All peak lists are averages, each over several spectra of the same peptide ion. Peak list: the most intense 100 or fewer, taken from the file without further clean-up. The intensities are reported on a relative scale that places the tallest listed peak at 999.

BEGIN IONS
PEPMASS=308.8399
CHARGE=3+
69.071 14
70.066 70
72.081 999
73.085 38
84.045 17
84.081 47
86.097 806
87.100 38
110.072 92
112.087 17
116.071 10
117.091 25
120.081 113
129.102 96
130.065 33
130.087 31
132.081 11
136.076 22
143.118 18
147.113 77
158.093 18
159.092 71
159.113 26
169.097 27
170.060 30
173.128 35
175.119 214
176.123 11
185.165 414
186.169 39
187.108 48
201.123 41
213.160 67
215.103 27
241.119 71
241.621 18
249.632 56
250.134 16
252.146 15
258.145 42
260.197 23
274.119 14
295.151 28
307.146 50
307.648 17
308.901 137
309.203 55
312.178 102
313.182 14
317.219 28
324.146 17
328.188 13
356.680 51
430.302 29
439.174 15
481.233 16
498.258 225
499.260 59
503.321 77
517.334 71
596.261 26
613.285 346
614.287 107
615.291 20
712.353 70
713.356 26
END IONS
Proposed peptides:
1. VLVDWHR (high)
Molecular formula: C43H65N13O10
Theoretical neutral mass: 923.4977 Da
Explained intensity: 78%
Cleavages seen: 5 of 6
Source protein: CDP-diacylglycerol--serine O-phosphatidyltransferase PssA (pssA, P23830)
Order not fixed by the main ion series: V1-L2
Marked peaks: 175.119 = y1 +R; 312.178 = y2 +H; 498.258 = y3 +W; 249.632 = y3²⁺; 613.285 = y4 +D; 307.146 = y4²⁺; 712.353 = y5 +V; 356.680 = y5²⁺; 213.160 = b2 +VL; 158.093 = y1-NH3; 295.151 = y2-NH3; 481.233 = y3-NH3; 241.119 = y3-NH3²⁺; 596.261 = y4-NH3; 185.165 = a2; 187.108 = VD-CO internal; 215.103 = VD internal; 324.146 = WH internal; 328.188 = LVD internal; 439.174 = DWH internal; 72.081 = immonium V; 86.097 = immonium L/I; 110.072 = immonium H; 112.087 = immonium R-NH3; 159.092 = immonium W; 73.085 = immonium V iso1; 87.100 = immonium L/I iso1; 176.123 = y1 iso1; 186.169 = a2 iso1; 241.621 = y3-NH3²⁺ iso1; 250.134 = y3²⁺ iso1; 307.648 = y4²⁺ iso1; 313.182 = y2 iso1; 499.260 = y3 iso1; 614.287 = y4 iso1; 615.291 = y4 iso2; 713.356 = y5 iso1

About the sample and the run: In terms of species, the sample is from Escherichia coli. Fragmentation by HCD.